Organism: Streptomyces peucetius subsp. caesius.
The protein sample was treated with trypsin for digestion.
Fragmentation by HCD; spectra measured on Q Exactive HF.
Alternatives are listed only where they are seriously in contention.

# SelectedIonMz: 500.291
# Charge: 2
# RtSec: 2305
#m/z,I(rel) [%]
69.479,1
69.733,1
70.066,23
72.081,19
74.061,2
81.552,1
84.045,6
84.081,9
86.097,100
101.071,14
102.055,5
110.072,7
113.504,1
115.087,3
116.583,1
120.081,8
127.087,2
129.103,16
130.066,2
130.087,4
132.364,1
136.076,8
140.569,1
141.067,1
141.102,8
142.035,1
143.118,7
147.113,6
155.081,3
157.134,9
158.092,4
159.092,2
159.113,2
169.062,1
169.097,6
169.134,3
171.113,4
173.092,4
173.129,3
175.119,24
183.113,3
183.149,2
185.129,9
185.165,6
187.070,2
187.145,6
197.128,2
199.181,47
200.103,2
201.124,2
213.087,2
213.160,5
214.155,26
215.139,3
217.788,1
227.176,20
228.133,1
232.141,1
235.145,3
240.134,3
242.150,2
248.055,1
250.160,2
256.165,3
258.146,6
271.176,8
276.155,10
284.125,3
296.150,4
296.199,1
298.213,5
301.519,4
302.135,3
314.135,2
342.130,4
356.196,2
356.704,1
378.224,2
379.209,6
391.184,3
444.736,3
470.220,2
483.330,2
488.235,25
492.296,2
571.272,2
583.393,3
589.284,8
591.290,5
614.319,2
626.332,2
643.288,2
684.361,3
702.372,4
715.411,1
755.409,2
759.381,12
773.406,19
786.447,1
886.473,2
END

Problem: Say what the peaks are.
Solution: 147.113 y1 | 276.155 y2 | 391.184 y3 | 488.235 y4 | 589.284 y5 | 702.372 y6 | 773.406 y7 | 227.176 b2 | 298.213 b3 | 129.103 y1-18 | 130.087 y1-17 | 258.146 y2-18 | 470.220 y4-18 | 571.272 y5-18 | 684.361 y6-18 | 199.181 a2 | 157.134 internal LA-28 | 185.129 internal LA | 187.145 internal LT-28 | 197.128 internal LT-18 | 213.087 internal PD | 215.139 internal LT | 314.135 internal TPD | 342.130 internal PDE | 70.066 imm P | 74.061 imm T | 84.045 imm E-18 | 84.081 imm K-17 | 86.097 imm L/I | 102.055 imm E

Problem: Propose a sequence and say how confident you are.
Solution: LLALTPDEK
Match confidence: secure, 99%

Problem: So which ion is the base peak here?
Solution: For m/z 86.097, the assignment is imm L/I: the immonium ion of leucine or isoleucine.